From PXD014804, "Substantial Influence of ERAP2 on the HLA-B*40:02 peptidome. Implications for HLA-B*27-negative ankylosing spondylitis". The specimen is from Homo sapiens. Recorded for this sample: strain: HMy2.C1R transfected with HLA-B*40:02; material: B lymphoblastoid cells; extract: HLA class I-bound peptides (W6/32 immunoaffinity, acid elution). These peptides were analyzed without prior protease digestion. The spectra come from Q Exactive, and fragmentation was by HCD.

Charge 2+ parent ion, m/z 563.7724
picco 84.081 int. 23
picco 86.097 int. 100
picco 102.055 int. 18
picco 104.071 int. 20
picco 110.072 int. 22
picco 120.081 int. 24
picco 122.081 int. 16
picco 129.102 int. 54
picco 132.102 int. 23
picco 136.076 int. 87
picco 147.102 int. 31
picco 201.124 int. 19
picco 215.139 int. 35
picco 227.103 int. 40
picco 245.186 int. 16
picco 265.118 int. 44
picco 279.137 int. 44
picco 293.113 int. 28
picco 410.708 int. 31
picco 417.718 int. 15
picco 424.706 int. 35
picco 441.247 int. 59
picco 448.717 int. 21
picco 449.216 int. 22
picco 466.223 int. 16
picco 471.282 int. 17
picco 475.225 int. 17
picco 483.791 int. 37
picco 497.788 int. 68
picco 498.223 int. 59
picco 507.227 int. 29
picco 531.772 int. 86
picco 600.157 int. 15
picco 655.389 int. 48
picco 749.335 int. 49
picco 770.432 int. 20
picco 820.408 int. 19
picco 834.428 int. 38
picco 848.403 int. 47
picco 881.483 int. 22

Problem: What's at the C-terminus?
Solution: That is leucine or isoleucine (L/I).

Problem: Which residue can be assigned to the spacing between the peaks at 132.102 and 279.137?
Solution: The gap comes to 147.035. The residue that fits is methionine (M) with oxidation, residue mass 147.035.

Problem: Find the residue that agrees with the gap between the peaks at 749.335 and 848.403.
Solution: Spacing 99.068 -> valine (V), residue mass 99.068.

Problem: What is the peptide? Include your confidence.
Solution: YEYRHVM[+15.9949]L
How sure: 99%
Could also be: none

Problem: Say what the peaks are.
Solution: 132.10 (y1), 279.14 (y2), 834.43 (y6), 417.72 (y6++), 293.11 (b2), 749.34 (b5), 848.40 (b6), 424.71 (b6++), 498.22 (b7++), 215.14 (y2-CH4SO), 770.43 (y6-CH4SO), 265.12 (a2), 820.41 (a6), 531.77 (precursor-CH4SO++), 449.22 (EYR internal), 86.10 (imm L/I), 102.06 (imm E), 110.07 (imm H), 136.08 (imm Y)

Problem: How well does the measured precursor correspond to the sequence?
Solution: The calculated m/z comes out at 563.7711, for an error of +2.2 ppm.

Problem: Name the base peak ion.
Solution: At m/z 86.097: imm L/I, corresponding to the immonium ion of leucine or isoleucine.

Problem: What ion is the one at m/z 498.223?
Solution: The ion b7++ accounts for m/z 498.223: the first 7 residues (YEYRHVM), charge 2+.

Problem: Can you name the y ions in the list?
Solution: y1, y2 and y6.